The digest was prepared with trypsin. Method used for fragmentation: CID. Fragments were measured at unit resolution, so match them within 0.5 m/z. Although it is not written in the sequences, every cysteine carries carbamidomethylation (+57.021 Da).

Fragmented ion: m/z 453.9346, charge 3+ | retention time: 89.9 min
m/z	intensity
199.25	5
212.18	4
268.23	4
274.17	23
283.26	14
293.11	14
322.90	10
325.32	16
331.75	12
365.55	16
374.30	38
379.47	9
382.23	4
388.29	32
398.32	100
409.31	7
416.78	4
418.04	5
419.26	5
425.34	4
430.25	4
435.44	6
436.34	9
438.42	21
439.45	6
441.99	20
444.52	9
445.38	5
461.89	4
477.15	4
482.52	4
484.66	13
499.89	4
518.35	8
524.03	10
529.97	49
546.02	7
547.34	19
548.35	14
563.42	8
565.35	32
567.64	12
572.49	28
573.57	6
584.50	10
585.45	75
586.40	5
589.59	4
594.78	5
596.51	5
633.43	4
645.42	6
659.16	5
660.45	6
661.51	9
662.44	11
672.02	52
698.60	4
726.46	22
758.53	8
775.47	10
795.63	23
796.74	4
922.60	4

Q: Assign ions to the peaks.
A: 212.18 = y2+; 325.32 = y3+; 438.42 = y4+; 585.45 = y5+; 698.60 = y6+; 795.63 = y7+; 398.32 = y7++; 436.34 = b4+; 565.35 = b5+; 283.26 = b5++; 662.44 = b6+; 331.75 = b6++; 775.47 = b7+; 388.29 = b7++; 922.60 = b8+; 461.89 = b8++; 518.35 = b9++; 547.34 = b5-H2O+; 645.42 = b6-NH3+; 322.90 = b6-H2O++; 379.47 = b7-H2O++; 439.45 = y4+ 13C; 586.40 = y5+ 13C; 796.74 = y7+ 13C

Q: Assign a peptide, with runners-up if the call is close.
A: QGHLEPIFILGK(+8.01) (firm)

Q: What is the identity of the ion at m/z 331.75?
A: The peak at m/z 331.75 is b6++: the first 6 residues (QGHLEP), charge 2+.

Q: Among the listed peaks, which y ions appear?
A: y2, y3, y4, y5, y6 and y7.

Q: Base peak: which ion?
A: The peak at m/z 398.32 is y7++: the last 7 residues (PIFILGK), charge 2+.

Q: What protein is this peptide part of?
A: UPF0354 protein NWMN_1636 (NWMN_1636, A6QHS6), residues 249 to 260.